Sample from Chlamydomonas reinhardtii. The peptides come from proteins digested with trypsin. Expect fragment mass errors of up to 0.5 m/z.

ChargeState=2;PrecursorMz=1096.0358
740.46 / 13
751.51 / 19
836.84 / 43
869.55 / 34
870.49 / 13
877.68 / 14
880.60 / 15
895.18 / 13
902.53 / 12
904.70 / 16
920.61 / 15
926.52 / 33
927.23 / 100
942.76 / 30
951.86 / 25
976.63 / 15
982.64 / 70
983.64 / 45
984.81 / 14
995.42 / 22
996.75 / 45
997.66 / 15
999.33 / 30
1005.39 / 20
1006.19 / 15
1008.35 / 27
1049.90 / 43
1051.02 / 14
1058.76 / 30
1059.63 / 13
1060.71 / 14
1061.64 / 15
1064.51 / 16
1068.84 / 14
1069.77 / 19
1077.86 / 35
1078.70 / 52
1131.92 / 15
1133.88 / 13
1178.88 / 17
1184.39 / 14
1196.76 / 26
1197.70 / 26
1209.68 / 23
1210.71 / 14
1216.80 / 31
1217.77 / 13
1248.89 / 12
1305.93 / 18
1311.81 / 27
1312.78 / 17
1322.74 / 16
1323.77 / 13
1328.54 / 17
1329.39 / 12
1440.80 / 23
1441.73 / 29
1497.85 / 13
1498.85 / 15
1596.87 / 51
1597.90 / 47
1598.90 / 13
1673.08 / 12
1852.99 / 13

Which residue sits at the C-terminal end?
Glycine, written G.

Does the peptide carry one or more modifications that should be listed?
Yes. The peptide carries the following: oxidation on M18.

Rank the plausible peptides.
#1 ASHSILMELLTDEGVGTM(ox)ITG - almost certain, 99%

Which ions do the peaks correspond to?
b7 at 740.46, y8 at 751.51, b8 at 869.55, b8 isotope at 870.49, y9 at 880.60, b9 at 982.64, b9 isotope at 983.64, y10 at 995.42, b20^2+ at 1058.76, y20^2+ at 1060.71, b11 at 1196.76, y12 at 1209.68, y12 isotope at 1210.71, b12 at 1311.81, b12 isotope at 1312.78, y13 at 1322.74, y13 isotope at 1323.77, b13 at 1440.80, b14 at 1497.85, b15 at 1596.87, b15 isotope at 1597.90

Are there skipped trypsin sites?
No.